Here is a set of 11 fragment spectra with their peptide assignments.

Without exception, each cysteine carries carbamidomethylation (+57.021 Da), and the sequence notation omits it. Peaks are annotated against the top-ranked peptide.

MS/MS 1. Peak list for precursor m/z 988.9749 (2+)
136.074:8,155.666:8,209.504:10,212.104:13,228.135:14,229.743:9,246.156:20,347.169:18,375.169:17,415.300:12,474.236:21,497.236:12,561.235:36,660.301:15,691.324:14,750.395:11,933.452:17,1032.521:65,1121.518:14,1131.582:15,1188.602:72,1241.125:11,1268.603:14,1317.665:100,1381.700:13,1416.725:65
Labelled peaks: imm Y = 136.074; int. PGG = 212.104; y_2 = 246.156; int. PGGY = 375.169; int. PGGYV = 474.236; b_6 = 561.235; b_7 = 660.301; y_6 = 691.324; y_8 = 933.452; y_9 = 1032.521; y_10 = 1131.582; y_11 = 1188.602; y_12 = 1317.665; y_13 = 1416.725
Ranked matches:
- ADPGGYVEGVVIEAQMDAR, probable
Calculated monoisotopic mass: 1975.9309 Da | Error: +2.2 ppm | Intensity explained: 76% | Cleavages seen: 8 of 18

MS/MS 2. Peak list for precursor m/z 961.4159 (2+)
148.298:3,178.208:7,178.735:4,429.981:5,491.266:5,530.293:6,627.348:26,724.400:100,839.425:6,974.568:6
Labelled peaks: y_5 = 530.293; y_6 = 627.348; y_7 = 724.400; y_8 = 839.425
Ranked matches:
- EDESSWYWDPPPQASK, probable
Calculated monoisotopic mass: 1920.8166 Da | Error: +0.3 ppm | Intensity explained: 82% | Cleavages seen: 4 of 15

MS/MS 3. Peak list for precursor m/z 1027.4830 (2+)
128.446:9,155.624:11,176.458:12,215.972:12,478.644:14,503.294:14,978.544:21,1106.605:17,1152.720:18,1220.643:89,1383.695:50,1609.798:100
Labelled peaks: y_4 = 503.294; y_8 = 978.544; y_9 = 1106.605; y_10 = 1220.643; y_11 = 1383.695; y_13 = 1609.798
Ranked matches:
- DTNNPEYNQTFNLTINR, probable
Calculated monoisotopic mass: 2052.9501 Da | Error: +0.7 ppm | Intensity explained: 79% | Cleavages seen: 6 of 16

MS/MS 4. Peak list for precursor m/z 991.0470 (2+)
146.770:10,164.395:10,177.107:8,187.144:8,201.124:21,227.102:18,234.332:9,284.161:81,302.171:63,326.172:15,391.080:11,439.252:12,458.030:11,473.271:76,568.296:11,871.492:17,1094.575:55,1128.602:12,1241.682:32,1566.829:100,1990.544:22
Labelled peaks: b_2 = 201.124; int. PE = 227.102; b_3-H2O = 284.161; b_3 = 302.171; int. PEV = 326.172; y_5 = 473.271; int. PEVLE = 568.296; y_9 = 871.492; y_11 = 1128.602; y_12 = 1241.682; y_15 = 1566.829
Ranked matches:
- SLTIPEVLEQGLLDPATGK, probable
Calculated monoisotopic mass: 1980.0779 Da | Error: +0.8 ppm | Intensity explained: 74% | Cleavages seen: 7 of 18

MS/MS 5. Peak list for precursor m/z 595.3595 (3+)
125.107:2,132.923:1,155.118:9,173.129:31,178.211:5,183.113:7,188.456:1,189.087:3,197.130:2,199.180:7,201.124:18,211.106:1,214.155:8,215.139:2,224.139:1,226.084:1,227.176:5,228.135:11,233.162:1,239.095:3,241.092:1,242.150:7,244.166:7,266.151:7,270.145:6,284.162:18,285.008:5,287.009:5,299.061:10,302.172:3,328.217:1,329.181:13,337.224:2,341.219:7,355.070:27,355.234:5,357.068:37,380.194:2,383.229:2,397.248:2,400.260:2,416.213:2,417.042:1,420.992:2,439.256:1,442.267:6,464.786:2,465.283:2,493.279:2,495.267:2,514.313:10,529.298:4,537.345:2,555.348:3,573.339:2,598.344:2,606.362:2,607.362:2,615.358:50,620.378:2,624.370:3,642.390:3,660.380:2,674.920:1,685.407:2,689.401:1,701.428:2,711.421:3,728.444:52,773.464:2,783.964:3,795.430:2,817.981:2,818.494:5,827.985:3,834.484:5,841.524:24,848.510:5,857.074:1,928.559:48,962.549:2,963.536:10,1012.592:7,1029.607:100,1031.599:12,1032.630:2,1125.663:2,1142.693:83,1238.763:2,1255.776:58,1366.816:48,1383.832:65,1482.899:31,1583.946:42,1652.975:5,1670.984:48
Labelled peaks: a_2 = 173.129; b_2-H2O = 183.113; int. ST = 189.087; int. LT-H2O = 197.130; int. LL-CO = 199.180; b_2 = 201.124; int. QL-CO = 214.155; int. LT = 215.139; int. LL = 227.176; int. VQ = 228.135; int. QL = 242.150; y_2 = 244.166; b_3-H2O = 284.162; b_3 = 302.172; int. TVQ = 329.181; int. VQL = 341.219; int. QLL = 355.234; b_4-H2O = 383.229; int. STVQ = 416.213; int. TVQL = 442.267; y_8^2 = 464.786; y_4 = 514.313; b_5 = 529.298; y_5 = 615.358; b_6-H2O = 624.370; b_6 = 642.390; y_6-NH3 = 711.421; y_6 = 728.444; y_14-NH3^2 = 783.964; y_7 = 841.524; y_8 = 928.559; y_9-NH3 = 1012.592; y_9 = 1029.607; y_10-NH3 = 1125.663; y_10 = 1142.693; y_11-NH3 = 1238.763; y_11 = 1255.776; y_12 = 1383.832; y_13 = 1482.899; y_14 = 1583.946; y_15-H2O = 1652.975; y_15 = 1670.984
Ranked matches:
- LSTVQLLTSLLTNRPK, confident
Calculated monoisotopic mass: 1783.0567 Da | Error: -0.0 ppm | Intensity explained: 75% | Cleavages seen: 13 of 15

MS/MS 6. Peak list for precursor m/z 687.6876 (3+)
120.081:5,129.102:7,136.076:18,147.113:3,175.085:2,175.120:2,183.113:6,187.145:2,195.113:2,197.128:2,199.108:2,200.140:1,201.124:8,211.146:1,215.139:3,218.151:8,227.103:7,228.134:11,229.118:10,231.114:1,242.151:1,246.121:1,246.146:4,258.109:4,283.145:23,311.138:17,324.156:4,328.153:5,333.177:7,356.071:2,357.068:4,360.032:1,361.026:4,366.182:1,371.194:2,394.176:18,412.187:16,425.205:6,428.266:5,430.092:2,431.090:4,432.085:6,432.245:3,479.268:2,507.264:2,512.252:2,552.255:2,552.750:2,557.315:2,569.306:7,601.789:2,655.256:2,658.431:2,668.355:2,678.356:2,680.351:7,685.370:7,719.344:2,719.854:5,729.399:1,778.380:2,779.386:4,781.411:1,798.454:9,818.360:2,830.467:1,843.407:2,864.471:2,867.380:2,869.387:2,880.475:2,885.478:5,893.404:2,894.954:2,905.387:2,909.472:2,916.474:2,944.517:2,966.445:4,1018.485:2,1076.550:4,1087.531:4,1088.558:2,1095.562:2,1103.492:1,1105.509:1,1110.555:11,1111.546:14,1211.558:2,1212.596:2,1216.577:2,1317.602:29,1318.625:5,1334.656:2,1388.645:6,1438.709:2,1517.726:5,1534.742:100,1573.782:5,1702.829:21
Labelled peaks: y_2-H2O = 228.134; y_2-NH3 = 229.118; y_2 = 246.146; b_3 = 428.266; b_4 = 557.315; b_5 = 685.370; b_13-H2O^2 = 778.380; b_6-NH3 = 781.411; b_6 = 798.454; b_14-NH3^2 = 843.407; b_7 = 885.478; b_9 = 1087.531; b_10 = 1216.577; b_13 = 1573.782; b_14 = 1702.829
Ranked matches:
- KWIEQLSSDETKQEIQV, probable
Calculated monoisotopic mass: 2060.0426 Da | Error: -0.8 ppm | Intensity explained: 16% | Cleavages seen: 10 of 16

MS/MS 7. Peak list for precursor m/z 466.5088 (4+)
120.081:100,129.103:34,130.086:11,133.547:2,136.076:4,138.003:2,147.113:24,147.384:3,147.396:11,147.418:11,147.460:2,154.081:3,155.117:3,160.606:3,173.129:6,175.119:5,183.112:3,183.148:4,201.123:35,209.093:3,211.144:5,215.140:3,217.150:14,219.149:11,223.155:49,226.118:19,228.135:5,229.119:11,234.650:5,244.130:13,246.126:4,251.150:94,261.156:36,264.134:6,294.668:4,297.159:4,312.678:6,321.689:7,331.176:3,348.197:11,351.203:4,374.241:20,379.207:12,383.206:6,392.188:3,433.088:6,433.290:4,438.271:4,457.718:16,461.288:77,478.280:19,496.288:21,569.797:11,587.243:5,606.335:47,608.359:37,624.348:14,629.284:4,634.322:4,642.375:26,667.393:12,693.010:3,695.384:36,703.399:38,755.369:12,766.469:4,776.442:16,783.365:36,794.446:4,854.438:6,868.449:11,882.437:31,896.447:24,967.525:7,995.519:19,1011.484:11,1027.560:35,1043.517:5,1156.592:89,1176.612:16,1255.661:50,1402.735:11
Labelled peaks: imm F = 120.081; y_1-H2O = 129.103; y_1-NH3 = 130.086; y_1 = 147.113; int. IP-CO = 183.148; int. VE-CO = 201.123; int. IP = 211.144; a_2 = 223.155; int. IN = 228.135; int. VE = 229.119; y_2-NH3 = 244.130; b_2 = 251.150; y_2 = 261.156; b_3 = 348.197; y_3 = 374.241; a_4 = 433.290; b_4 = 461.288; y_10-H2O^2 = 569.797; b_5 = 608.359; y_9 = 1027.560; y_10 = 1156.592; y_11 = 1255.661; y_12 = 1402.735
Ranked matches:
- HIPIFVEGRDEPVINK, confident
Calculated monoisotopic mass: 1862.0050 Da | Error: +0.6 ppm | Intensity explained: 55% | Cleavages seen: 9 of 15

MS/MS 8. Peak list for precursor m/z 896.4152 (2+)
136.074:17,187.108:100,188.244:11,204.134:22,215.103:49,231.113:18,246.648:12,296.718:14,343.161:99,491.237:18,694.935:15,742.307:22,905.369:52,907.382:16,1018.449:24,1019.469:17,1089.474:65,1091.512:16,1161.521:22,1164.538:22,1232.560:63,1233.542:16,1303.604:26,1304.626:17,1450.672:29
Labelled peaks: imm Y = 136.074; a_2 = 187.108; y_2 = 204.134; b_2 = 215.103; b_3 = 343.161; y_6 = 742.307; y_7 = 905.369; y_8 = 1018.449
Ranked matches:
- DVQFAAAAIYDEMYGK, probable
Calculated monoisotopic mass: 1790.8185 Da | Error: -1.5 ppm | Intensity explained: 49% | Cleavages seen: 6 of 15

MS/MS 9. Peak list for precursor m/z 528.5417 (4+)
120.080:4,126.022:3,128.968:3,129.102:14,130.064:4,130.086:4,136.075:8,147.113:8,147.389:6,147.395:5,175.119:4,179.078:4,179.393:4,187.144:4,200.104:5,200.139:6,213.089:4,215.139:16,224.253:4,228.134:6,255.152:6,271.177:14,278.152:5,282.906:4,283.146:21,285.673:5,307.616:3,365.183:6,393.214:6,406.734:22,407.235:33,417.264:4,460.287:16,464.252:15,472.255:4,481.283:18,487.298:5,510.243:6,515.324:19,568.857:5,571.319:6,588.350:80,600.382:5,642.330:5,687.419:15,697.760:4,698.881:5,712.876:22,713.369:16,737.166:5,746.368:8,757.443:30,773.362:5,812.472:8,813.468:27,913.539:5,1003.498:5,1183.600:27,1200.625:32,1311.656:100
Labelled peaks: y_1 = 175.119; y_2-NH3 = 271.177; y_5-H2O^2 = 285.673; y_4 = 460.287; y_16^4 = 472.255; y_5-NH3 = 571.319; y_5 = 588.350; y_6 = 687.419; b_12^2 = 712.876; b_10 = 1183.600; b_11 = 1311.656
Ranked matches:
- KPDRVEISEEQLVQATLR, probable
Calculated monoisotopic mass: 2110.1382 Da | Error: -0.3 ppm | Intensity explained: 39% | Cleavages seen: 7 of 17

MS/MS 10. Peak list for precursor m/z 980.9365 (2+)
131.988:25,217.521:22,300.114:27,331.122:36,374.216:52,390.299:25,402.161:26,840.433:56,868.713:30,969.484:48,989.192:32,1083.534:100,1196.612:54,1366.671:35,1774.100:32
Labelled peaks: b_3 = 331.122; y_3 = 374.216; b_4 = 402.161; y_7 = 840.433; y_8 = 969.484; y_9 = 1083.534; y_10 = 1196.612; y_12-CH4SO = 1366.671
Ranked matches:
- SDQAESM(ox)LNESEHIAQR, probable
Calculated monoisotopic mass: 1959.8592 Da | Error: -0.4 ppm | Intensity explained: 68% | Cleavages seen: 7 of 16

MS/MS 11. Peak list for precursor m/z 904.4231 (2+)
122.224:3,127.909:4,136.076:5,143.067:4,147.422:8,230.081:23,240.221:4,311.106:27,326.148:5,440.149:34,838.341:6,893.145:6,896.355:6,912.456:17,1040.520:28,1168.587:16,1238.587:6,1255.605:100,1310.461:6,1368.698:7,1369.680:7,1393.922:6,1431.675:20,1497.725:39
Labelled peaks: imm Y = 136.076; b_2 = 311.106; b_3 = 440.149; y_8 = 912.456; y_9 = 1040.520; y_10 = 1168.587; y_11-NH3 = 1238.587; y_11 = 1255.605; y_12 = 1368.698; y_13 = 1497.725
Ranked matches:
- YM(ox)EISQQSYAMITAR, probable
Calculated monoisotopic mass: 1806.8281 Da | Error: +2.0 ppm | Intensity explained: 72% | Cleavages seen: 6 of 14

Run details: Species listed for the study: Spodoptera frugiperda and Trichoplusia ni. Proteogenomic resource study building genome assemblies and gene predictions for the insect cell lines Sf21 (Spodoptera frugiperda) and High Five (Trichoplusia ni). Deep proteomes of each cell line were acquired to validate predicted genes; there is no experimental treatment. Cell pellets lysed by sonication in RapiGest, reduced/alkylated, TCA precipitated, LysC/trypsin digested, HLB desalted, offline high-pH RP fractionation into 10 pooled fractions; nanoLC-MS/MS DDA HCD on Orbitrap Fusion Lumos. The enzyme used for digestion was trypsin. Peaks come from MaxQuant's processed lists, in which most multiply charged fragments are given as 1+.